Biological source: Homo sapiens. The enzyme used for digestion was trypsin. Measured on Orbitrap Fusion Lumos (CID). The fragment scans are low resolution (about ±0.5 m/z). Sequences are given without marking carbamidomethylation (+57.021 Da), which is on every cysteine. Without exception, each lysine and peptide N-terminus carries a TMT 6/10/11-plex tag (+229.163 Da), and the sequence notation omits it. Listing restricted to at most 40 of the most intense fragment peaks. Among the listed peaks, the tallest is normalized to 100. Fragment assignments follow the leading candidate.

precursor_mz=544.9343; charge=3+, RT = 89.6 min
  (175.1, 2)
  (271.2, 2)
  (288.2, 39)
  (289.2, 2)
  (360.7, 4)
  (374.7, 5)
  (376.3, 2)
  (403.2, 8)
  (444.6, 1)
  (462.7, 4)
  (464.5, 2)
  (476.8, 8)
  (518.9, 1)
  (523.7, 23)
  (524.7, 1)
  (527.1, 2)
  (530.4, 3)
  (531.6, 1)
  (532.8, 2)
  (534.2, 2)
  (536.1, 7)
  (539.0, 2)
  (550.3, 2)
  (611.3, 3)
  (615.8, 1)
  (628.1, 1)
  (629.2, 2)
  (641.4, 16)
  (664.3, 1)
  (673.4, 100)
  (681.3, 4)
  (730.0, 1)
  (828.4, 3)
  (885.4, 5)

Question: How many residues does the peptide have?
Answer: 11 residues.

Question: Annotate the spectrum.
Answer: 288.2 -> y2, 374.7 -> b4^2+, 476.8 -> b6^2+, 550.3 -> b7^2+, 611.3 -> b3, 673.4 -> b9^2+, 681.3 -> y5, 828.4 -> y6, 885.4 -> y7

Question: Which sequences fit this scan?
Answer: AYM(+15.99)HGFFMDIR (99%)

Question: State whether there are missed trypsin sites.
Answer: Zero missed sites.